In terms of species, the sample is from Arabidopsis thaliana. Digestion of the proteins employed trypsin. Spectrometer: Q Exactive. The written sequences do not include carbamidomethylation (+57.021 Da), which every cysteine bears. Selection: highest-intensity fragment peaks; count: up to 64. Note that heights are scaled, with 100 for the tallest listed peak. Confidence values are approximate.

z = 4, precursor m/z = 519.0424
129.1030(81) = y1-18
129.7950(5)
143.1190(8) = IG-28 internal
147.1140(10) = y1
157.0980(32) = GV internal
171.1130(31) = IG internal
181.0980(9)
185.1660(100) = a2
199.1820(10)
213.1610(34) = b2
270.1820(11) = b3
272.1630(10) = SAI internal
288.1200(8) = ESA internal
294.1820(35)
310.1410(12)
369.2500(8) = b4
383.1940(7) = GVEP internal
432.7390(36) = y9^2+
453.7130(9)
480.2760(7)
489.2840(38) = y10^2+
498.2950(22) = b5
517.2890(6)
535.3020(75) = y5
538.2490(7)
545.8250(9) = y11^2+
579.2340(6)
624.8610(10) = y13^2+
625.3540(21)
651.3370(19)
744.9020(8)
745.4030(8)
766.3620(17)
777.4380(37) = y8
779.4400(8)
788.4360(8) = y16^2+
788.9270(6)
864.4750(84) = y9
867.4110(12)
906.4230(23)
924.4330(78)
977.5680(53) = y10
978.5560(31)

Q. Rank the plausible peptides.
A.
1) VIGVEPTESAILSGGKPGPHK - near certain, 99%

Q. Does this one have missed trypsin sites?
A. No missed sites.

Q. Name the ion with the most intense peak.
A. m/z 185.1660 is labelled a2, which refers to the first 2 residues (VI), charge 1+, minus CO.

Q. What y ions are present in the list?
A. y1, y5, y8, y9, y10, y11, y13 and y16.

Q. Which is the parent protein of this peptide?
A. Cysteine synthase, chloroplastic/chromoplastic (OASB, P47999), residues 272 to 292.